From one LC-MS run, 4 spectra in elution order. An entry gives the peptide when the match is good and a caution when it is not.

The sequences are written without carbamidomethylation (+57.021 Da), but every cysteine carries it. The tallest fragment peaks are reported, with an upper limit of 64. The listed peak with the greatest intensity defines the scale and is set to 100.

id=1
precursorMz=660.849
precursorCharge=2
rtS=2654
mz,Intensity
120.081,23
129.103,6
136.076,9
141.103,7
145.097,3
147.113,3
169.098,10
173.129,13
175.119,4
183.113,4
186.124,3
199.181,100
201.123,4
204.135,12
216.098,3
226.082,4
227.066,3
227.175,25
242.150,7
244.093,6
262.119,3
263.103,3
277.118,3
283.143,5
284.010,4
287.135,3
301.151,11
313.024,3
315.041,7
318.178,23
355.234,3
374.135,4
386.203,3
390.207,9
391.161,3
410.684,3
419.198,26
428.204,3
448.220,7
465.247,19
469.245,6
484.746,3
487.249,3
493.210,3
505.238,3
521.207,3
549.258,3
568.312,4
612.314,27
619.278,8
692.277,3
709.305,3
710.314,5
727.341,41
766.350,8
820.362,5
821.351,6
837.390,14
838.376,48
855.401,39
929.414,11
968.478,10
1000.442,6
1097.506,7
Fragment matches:
147.113	y1
204.135	y2
318.178	y3
465.247	y4
612.314	y5
727.341	y6
855.401	y7
428.204	y7²⁺
968.478	y8
484.746	y8²⁺
129.103	y1-H2O
186.124	y2-H2O
301.151	y3-NH3
448.220	y4-NH3
710.314	y6-NH3
837.390	y7-H2O
838.376	y7-NH3
419.198	y7-H2O²⁺
199.181	int LL-CO
216.098	int QD-CO
227.175	int LL
242.150	int LQ
244.093	int QD
262.119	int FN
263.103	int DF
355.234	int LLQ
391.161	int QDF
120.081	immonium F
Proposed peptide: (-17.03)-QKLLQDFFNGK (firm, 99%)
Theoretical neutral mass: 1319.6874 Da
Bonds covered: 8 of 10

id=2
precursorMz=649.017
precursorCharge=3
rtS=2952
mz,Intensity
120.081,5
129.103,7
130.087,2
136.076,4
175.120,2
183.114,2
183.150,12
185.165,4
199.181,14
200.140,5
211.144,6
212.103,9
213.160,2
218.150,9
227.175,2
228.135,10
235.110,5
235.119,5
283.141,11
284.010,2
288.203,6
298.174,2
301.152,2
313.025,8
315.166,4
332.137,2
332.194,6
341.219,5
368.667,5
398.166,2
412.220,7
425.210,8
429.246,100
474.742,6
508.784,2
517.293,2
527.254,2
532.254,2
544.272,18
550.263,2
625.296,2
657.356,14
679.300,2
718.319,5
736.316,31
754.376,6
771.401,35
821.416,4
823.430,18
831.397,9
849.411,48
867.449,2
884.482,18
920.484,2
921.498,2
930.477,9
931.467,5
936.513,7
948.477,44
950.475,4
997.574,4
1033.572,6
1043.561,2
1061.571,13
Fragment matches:
218.150	y2
332.194	y3
429.246	y4
544.272	y5
657.356	y6
771.401	y7
884.482	y8
997.574	y9
235.119	b2
550.263	b5
679.300	b6
368.667	b7²⁺
849.411	b8
425.210	b8²⁺
948.477	b9
474.742	b9²⁺
1061.571	b10
129.103	y1-H2O
130.087	y1-NH3
200.140	y2-H2O
315.166	y3-NH3
412.220	y4-NH3
754.376	y7-NH3
867.449	y8-NH3
332.137	b3-H2O
532.254	b5-H2O
718.319	b7-H2O
831.397	b8-H2O
930.477	b9-H2O
1043.561	b10-H2O
821.416	a8
920.484	a9
1033.572	a10
185.165	int LV-CO
199.181	int LI-CO
212.103	int PN
213.160	int LV
227.175	int LI
228.135	int IN
283.141	int PNA
341.219	int LIN
398.166	int DPNA
Proposed peptide: HPDTVEGLVLINIDPNAK (firm, 99%)
Theoretical neutral mass: 1944.0316 Da
Bonds covered: 13 of 17

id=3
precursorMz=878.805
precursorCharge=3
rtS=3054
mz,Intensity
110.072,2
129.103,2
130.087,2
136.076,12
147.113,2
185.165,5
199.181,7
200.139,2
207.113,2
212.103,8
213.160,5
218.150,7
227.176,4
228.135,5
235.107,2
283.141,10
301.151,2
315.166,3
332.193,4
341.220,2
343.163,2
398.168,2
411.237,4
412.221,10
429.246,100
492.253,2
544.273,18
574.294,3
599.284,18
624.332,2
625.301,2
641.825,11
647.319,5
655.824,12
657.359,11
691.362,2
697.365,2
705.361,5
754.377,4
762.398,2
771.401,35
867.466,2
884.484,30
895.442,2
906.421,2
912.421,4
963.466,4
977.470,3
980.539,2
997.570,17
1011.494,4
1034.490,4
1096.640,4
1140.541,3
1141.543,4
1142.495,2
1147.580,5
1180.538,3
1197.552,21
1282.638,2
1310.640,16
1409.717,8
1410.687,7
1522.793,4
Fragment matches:
147.113	y1
218.150	y2
332.193	y3
429.246	y4
544.273	y5
657.359	y6
771.401	y7
884.484	y8
997.570	y9
1096.640	y10
1140.541	b10
129.103	y1-H2O
130.087	y1-NH3
200.139	y2-H2O
315.166	y3-NH3
411.237	y4-H2O
412.221	y4-NH3
754.377	y7-NH3
867.466	y8-NH3
980.539	y9-NH3
185.165	int LV-CO
199.181	int LI-CO
207.113	int YA-CO
212.103	int PN
213.160	int LV
227.176	int LI
228.135	int IN
235.107	int YA
283.141	int PNA
341.220	int LIN
343.163	int NID
398.168	int DPNA
110.072	immonium H
136.076	immonium Y
1141.543	b10 13C
Proposed peptide: ARYALN(+0.98)HPDTVEGLVLINIDPNAK (fair, 75%); or AR(+0.98)YALNHPDTVEGLVLINIDPNAK (speculative, 10%); or ARYALNHPDTVEGLVLINIDPNAK via the M+1 peak (speculative, 5%)

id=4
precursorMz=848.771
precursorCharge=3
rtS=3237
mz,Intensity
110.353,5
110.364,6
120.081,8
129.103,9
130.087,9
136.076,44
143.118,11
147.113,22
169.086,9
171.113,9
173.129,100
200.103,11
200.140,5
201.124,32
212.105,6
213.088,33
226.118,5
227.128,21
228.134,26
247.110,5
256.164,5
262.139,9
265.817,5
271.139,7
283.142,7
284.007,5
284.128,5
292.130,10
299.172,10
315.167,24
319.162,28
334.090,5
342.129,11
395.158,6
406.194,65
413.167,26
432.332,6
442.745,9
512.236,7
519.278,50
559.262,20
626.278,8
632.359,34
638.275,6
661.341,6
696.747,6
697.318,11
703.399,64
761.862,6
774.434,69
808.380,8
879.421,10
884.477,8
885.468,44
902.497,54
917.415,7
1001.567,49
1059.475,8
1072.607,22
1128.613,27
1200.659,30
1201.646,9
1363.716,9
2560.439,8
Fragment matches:
147.113	y1
262.139	y2
319.162	y3
406.194	y4
519.278	y5
632.359	y6
703.399	y7
774.434	y8
902.497	y9
1001.567	y10
1072.607	y11
1200.659	y13
1363.716	y14
129.103	y1-H2O
130.087	y1-NH3
884.477	y9-H2O
885.468	y9-NH3
442.745	y9-H2O²⁺
143.118	int AV-CO
171.113	int AV
173.129	int SI-CO
200.103	int QA
200.140	int IN-CO
201.124	int SI
212.105	int NP
213.088	int PD
228.134	int IN
256.164	int AAI
271.139	int QAA
292.130	int AYG
299.172	int AVQ
315.167	int SIN
342.129	int PDE
413.167	int PDEA
512.236	int PDEAV
136.076	immonium Y
Proposed peptide: (+42.01)-NKSINPDEAVAYGAAVQAAILSGDK (good, 95%)
Theoretical neutral mass: 2543.2867 Da
Bonds covered: 13 of 24

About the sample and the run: The sample material stems from Homo sapiens. The technique used to fragment the peptides was HCD.